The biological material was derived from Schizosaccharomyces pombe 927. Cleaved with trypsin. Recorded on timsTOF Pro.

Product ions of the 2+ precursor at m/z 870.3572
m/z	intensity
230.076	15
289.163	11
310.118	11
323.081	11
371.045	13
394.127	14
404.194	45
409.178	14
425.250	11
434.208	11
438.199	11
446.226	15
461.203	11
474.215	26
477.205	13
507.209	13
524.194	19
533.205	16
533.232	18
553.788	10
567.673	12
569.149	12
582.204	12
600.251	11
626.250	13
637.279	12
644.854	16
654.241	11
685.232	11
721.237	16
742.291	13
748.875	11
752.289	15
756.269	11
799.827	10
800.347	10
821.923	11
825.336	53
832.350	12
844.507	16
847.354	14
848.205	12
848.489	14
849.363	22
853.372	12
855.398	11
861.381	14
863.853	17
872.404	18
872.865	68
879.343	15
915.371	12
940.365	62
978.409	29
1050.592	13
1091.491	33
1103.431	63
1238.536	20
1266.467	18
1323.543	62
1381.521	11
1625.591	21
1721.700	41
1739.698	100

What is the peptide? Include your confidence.
LSGTDYYDYEEDNR - 0.99

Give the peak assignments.
1739.70 → precursor
1103.43 → y8
940.37 → y7
825.34 → y6
404.19 → y3
474.22 → b5
533.23 → y4
446.23 → a5
637.28 → b6
915.37 → b8
289.16 → y2
1381.52 → y10
800.35 → b7

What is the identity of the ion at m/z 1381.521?
m/z 1381.521 is labelled y10, which refers to the last 10 residues (DYYDYEEDNR), charge 1+.

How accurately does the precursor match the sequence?
With a calculated m/z of 870.3552, the error comes to +2.3 ppm.

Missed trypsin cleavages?
No site was missed.